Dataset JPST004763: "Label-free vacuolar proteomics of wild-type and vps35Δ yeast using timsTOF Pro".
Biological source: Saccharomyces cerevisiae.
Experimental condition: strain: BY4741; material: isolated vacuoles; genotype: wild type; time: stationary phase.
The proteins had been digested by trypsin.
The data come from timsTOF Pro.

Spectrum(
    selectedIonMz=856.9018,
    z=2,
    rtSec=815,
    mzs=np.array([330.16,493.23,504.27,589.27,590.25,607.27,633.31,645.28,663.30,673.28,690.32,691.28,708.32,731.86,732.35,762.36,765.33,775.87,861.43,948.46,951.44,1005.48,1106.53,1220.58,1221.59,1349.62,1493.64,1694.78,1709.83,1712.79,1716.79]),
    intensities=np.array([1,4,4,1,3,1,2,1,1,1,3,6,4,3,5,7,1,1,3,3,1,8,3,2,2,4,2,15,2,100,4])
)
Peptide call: YSLENTGSVEETVER 0.99
PTMs: none
Elemental formula: C71H113N19O30
Monoisotopic mass: 1711.7901 Da
Precursor error: -0.6 ppm
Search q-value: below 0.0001
Source protein: Coupling of ubiquitin conjugation to ER degradation protein 1 (CUE1, P38428)
Protein positions: 87-101
Species: Saccharomyces cerevisiae
Measured neutral mass: 1711.789 Da
Peak assignments: [(330.16, "int. SLE"), (493.23, "b4"), (504.27, "y4"), (589.27, "b5-18"), (590.25, "b5-17"), (607.27, "b5"), (633.31, "y5"), (690.32, "b6-18"), (691.28, "b6-17"), (708.32, "b6"), (731.86, "y13(2+)"), (762.36, "y6"), (765.33, "b7"), (861.43, "y7"), (948.46, "y8"), (951.44, "b9"), (1005.48, "y9"), (1106.53, "y10"), (1220.58, "y11"), (1221.59, "y11 13C"), (1349.62, "y12"), (1712.79, "precursor")]